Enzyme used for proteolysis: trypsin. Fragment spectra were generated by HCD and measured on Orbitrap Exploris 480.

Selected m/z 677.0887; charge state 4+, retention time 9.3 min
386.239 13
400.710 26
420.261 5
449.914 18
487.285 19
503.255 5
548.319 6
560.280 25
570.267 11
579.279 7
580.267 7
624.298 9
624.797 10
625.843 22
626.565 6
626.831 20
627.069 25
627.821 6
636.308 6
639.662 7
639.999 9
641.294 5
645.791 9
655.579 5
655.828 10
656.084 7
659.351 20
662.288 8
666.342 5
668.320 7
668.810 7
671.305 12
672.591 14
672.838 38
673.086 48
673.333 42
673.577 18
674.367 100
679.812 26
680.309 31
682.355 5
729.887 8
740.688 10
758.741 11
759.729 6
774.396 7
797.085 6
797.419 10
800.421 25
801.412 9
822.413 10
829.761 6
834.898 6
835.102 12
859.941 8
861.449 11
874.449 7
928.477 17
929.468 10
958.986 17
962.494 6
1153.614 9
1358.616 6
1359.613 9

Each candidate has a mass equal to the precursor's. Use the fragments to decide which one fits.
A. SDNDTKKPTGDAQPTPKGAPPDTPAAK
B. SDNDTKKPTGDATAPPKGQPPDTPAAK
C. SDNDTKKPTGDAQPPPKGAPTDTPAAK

C

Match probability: 99%
Ions assigned:
674.37 y(14)²⁺
673.09 precursor-NH3⁴⁺ 13C
673.33 precursor-NH3⁴⁺ 13C2
672.84 precursor-NH3⁴⁺
680.31 b(13)²⁺ 13C
400.71 y(8)²⁺
679.81 b(13)²⁺
800.42 y(8)
625.84 y(13)²⁺
487.29 y(5)
449.91 y(14)³⁺
958.99 y(20)²⁺
928.48 y(10)
672.59 precursor-H2O⁴⁺
386.24 y(4)
835.10 y(25)³⁺
671.31 b(13)-NH3²⁺
758.74 y(23)³⁺
797.42 y(24)³⁺ 13C
822.41 y(17)-H2O²⁺
640.00 y(20)³⁺ 13C
1153.61 y(12)
1359.61 b(13) 13C
859.94 y(18)²⁺
729.89 y(15)-NH3²⁺
580.27 b(11)²⁺
639.66 y(20)³⁺
668.32 b(20)³⁺
1358.62 b(13)
548.32 int(PPPKGA)
797.09 y(24)³⁺
682.36 y(21)³⁺
420.26 int(PPPK)